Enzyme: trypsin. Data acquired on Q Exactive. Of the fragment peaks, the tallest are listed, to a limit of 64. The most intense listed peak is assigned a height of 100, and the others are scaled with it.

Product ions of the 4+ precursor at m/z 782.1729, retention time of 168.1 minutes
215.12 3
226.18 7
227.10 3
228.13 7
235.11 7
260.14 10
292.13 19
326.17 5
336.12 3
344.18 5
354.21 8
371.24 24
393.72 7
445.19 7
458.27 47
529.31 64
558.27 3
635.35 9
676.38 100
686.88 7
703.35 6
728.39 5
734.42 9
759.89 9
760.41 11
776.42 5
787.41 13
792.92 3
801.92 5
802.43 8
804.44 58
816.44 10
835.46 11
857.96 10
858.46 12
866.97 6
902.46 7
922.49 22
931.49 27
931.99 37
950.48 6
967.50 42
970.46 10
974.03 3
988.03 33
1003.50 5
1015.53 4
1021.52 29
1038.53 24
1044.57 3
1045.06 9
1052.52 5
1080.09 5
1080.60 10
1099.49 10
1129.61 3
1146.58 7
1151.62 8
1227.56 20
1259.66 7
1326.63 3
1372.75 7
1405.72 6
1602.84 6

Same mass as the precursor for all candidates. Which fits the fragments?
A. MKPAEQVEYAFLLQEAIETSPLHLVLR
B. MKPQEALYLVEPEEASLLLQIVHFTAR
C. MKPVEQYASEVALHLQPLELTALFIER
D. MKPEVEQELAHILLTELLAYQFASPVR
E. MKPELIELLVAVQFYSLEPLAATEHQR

D, sequence MKPEVEQELAHILLTELLAYQFASPVR. Matched b and y ion counts: 1 for A, 2 for B, 1 for C, 18 for D and 1 for E.

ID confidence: secure, 99%
Assigned peaks: 227.10 internal-PE; 235.11 b4-17(2+); 260.14 b2; 292.13 internal-YQ; 326.17 internal-PEV; 344.18 internal-LTE; 354.21 y3-17; 371.24 y3; 393.72 y7-18(2+); 458.27 y4; 529.31 y5; 676.38 y6; 703.35 b12(2+); 759.89 b13(2+); 787.41 y7-17; 804.44 y7; 816.44 b14(2+); 857.96 b15-18(2+); 858.46 b15-17(2+); 866.97 b15(2+); 922.49 b16-18(2+); 931.49 b16(2+); 931.99 b16(2+)+i; 967.50 y8; 988.03 b17(2+); 1038.53 y9; 1044.57 b18(2+); 1080.09 b19(2+); 1080.60 b19(2+)+i; 1151.62 y10; 1405.72 b12